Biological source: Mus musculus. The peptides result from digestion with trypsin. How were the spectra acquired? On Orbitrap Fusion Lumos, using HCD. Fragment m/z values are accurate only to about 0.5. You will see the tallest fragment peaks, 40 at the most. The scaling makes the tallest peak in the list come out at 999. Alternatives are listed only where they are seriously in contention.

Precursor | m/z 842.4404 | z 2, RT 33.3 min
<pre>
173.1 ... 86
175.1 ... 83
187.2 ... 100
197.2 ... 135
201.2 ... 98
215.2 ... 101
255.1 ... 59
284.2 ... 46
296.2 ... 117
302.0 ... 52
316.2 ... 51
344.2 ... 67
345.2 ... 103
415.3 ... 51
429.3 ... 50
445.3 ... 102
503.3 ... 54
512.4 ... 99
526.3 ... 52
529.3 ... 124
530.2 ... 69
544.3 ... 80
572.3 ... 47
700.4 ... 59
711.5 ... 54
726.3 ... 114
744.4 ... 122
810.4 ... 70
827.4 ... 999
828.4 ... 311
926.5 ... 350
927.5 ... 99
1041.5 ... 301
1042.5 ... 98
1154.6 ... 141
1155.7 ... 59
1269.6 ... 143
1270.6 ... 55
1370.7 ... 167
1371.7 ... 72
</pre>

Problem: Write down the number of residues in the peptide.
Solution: The peptide has 15 residues.

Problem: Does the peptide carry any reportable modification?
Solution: No.

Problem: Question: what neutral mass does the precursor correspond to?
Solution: Neutral mass = 2 × (m/z − 1.00728) = 1682.866 Da.

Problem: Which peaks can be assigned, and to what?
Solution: 175.1 [y1], 529.3 [y4], 827.4 [y7], 926.5 [y8], 1041.5 [y9], 1154.6 [y10], 1269.6 [y11], 1370.7 [y12], 215.2 [b2], 344.2 [y2-NH3], 810.4 [y7-NH3], 726.3 [y13-H2O 2+], 197.2 [b2-H2O], 296.2 [b3-H2O], 187.2 [a2], 828.4 [y7 isotope], 927.5 [y8 isotope], 1042.5 [y9 isotope], 1270.6 [y11 isotope], 1371.7 [y12 isotope]

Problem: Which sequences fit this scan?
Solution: LTVTDLDVPNSPAWR (almost certain)

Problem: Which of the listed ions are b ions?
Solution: b2.

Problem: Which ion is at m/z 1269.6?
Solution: The m/z 1269.6 peak is y11, meaning the last 11 residues (DLDVPNSPAWR), charge 1+.

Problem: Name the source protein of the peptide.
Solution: Cadherin-3 (Cdh3, P10287), residues 341 to 355.

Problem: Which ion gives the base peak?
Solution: For m/z 827.4, the assignment is y7: the last 7 residues (PNSPAWR), charge 1+.